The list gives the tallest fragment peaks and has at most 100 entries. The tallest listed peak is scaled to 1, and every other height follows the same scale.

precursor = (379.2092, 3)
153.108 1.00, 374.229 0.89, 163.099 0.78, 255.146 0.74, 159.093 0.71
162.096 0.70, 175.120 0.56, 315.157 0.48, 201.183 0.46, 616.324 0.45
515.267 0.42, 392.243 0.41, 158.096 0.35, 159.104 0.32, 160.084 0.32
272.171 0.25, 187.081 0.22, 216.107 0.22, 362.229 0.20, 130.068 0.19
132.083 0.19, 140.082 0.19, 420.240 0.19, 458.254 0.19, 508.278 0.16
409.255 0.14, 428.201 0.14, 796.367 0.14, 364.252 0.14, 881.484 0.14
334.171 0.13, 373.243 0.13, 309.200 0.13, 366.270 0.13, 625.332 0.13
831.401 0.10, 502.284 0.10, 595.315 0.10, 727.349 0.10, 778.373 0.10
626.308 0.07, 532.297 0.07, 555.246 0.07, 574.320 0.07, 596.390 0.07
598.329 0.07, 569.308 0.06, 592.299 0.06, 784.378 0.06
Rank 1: (+304.21)-SQTGWPR
Estimated confidence: 99%
Theoretical neutral mass: 1134.6089 Da
Explained intensity: 31%
Bond coverage: 6 of 6
Protein match: Cleavage and polyadenylation specificity factor subunit 5 (NUDT21, A0ABI7W0Y5)
Protein's organism: Felis catus
Precursor neutral mass: 1134.606 Da
Residues the ladder does not order: none
Marked peaks:
y2-NH3: 255.146
Imm-W: 159.093
y1: 175.120
y5: 616.324
y4: 515.267
b1: 392.243
y2: 272.171
y3: 458.254
a1: 364.252
b2-H2O: 502.284
y6-NH3: 727.349

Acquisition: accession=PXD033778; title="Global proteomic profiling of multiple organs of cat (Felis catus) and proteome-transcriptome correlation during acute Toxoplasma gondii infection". The material is from Felis catus. Sample conditions: time: 7 days post-infection. Peptides were produced with trypsin as the protease. Recorded on TripleTOF 5600.